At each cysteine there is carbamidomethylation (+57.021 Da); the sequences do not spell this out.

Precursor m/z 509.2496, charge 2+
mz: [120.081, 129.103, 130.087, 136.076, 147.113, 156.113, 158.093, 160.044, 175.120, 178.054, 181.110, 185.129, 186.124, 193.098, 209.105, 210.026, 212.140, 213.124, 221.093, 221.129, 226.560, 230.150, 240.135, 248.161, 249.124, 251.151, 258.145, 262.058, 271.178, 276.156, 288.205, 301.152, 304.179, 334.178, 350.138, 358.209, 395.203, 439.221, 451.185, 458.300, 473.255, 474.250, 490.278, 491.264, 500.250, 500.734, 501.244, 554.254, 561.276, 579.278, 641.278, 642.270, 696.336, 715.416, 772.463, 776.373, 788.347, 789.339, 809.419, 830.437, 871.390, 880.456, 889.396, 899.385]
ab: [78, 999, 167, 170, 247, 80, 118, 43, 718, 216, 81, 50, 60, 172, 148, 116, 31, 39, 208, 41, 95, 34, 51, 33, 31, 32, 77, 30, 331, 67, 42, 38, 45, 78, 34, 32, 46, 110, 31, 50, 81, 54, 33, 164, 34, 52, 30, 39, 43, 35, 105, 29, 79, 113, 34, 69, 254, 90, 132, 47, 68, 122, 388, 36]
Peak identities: {"147.113": "y1", "276.156": "y2", "439.221": "y3", "641.278": "y5", "788.347": "y6", "889.396": "y7", "230.150": "b2", "579.278": "b5", "871.390": "b7", "129.103": "y1-H2O", "130.087": "y1-NH3", "258.145": "y2-H2O", "212.140": "b2-H2O", "213.124": "b2-NH3", "500.734": "prec-NH3^2+", "350.138": "int FSD", "451.185": "int TFSD", "120.081": "immonium F", "136.076": "immonium Y"}
Likeliest peptide: KTFSDYEK
Match probability: 99%
Modified residues: none
Chemical formula: C46H68N10O16
Calculated mass: 1016.4815 Da
Precursor mass error: +3.1 ppm
Bond coverage: 6 of 7
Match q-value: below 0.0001
Protein: Uncharacterized protein (Ferpe_0561, H9UB03)
Position in protein: 226-233
Precursor neutral mass: 1016.485 Da
Peptide ends: one end was not made by the enzyme
Residues whose order the peaks leave open: S4-D5

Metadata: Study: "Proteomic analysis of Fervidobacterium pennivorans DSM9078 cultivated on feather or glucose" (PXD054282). organism=Fervidobacterium pennivorans DSM 9078. Experimental condition: strain: DSM 9078; genome: CP003260. The sample was digested using trypsin. Run on Orbitrap Exploris 480.